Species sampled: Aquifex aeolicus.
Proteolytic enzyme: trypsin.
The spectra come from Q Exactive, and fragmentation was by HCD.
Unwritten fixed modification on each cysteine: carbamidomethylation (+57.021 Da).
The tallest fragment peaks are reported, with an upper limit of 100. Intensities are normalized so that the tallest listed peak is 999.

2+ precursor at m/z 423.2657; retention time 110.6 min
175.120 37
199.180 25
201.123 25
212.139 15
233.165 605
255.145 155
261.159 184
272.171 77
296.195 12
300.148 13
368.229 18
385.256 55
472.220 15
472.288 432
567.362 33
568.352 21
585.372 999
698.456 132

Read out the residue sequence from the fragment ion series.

For the precursor at m/z 423.2657 in charge state 2+, the neutral mass is 844.517 Da.

Beginning at water plus a proton (19.018), read the y ions from the C-terminus:
y1 175.120: +156.102 = R
y2 272.171: +97.051 = P
y3 385.256: +113.085 = L/I
y4 472.288: +87.032 = S
y5 585.372: +113.084 = L/I
y6 698.456: +113.084 = L/I
Mass difference, last y ion to MH+: 147.07 = F

Peptide: FLLSLPR | calculated mass: 844.517 Da. The ladders do not distinguish L from I.

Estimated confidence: very strong
Peak assignments: y1 at 175.12; internal LS at 201.12; a2 at 233.17; y2-NH3 at 255.15; b2 at 261.16; y2 at 272.17; y3-NH3 at 368.23; y3 at 385.26; y4 at 472.29; y5-H2O at 567.36; y5 at 585.37; y6 at 698.46